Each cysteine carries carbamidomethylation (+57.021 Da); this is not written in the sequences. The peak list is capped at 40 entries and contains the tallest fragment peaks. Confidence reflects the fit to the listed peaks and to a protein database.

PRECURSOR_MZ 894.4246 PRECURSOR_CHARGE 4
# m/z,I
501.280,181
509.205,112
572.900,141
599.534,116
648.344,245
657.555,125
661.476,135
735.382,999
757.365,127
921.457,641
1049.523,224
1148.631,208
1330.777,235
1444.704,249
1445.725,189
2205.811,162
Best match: ENLDQYPNAETIVWAQEEPLNAGAWSFTQPR, 0.60
Observed mass: 3573.669 Da
Fragment matches:
501.280  y4
648.344  y5 +F
735.382  y6 +S
921.457  y7 +W
1049.523  y9 +GA

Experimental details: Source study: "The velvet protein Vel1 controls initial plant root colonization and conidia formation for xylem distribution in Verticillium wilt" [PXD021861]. The biological material was derived from Verticillium dahliae JR2. Sample conditions: strain: JR2; material: mycelium; medium: potato dextrose medium; time: 72 h growth; extract: GFP-Trap affinity pull-down. The proteins underwent trypsin digestion. For these measurements the instrument was Q Exactive HF. The software merged each recognised isotope cluster into one peak at charge 1.